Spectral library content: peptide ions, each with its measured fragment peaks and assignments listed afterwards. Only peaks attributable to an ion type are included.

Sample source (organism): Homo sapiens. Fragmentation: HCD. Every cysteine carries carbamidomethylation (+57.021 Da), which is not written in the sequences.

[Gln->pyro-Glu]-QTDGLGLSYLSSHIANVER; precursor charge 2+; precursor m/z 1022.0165
101.071 -- 0.24 [immonium Q]
110.072 -- 0.40 [immonium H]
136.076 -- 0.58 [immonium Y]
171.113 -- 0.29 [GL internal]
175.119 -- 0.61 [y1]
185.128 -- 0.22 [IA internal]
201.123 -- 0.25 [LS internal]
213.086 -- 0.26 [b2]
228.132 -- 0.22 [GLG internal]
258.145 -- 0.20 [GLS internal]
385.135 -- 0.92 [b4]
470.225 -- 0.48 [a5]
498.217 -- 0.67 [b5]
517.275 -- 0.22 [y4]
555.238 -- 1.00 [b6]
588.311 -- 0.47 [y5]
668.319 -- 0.21 [b7]
701.402 -- 0.28 [y6]
838.456 -- 0.33 [y7]
925.481 -- 0.42 [y8]
1012.519 -- 0.83 [y9]
1125.598 -- 0.38 [y10]
1288.664 -- 0.38 [y11]
1375.698 -- 0.67 [y12]
1545.788 -- 0.29 [y14]
Chance of being right: 0.99

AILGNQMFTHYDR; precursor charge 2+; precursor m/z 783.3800
110.072 -- 0.13 [immonium H]
120.081 -- 0.15 [immonium F]
136.076 -- 0.11 [immonium Y]
175.119 -- 0.28 [y1]
199.181 -- 1.00 [IL-CO internal]
227.176 -- 0.49 [IL internal]
290.146 -- 0.09 [y2]
453.208 -- 0.17 [y3]
590.264 -- 0.21 [y4]
634.777 -- 0.14 [y10²⁺]
691.318 -- 0.47 [y5]
838.382 -- 0.37 [y6]
969.426 -- 0.26 [y7]
1097.481 -- 0.14 [y8]
1211.531 -- 0.16 [y9]
1268.550 -- 0.53 [y10]
1381.636 -- 0.32 [y11]
Chance of being right: 0.99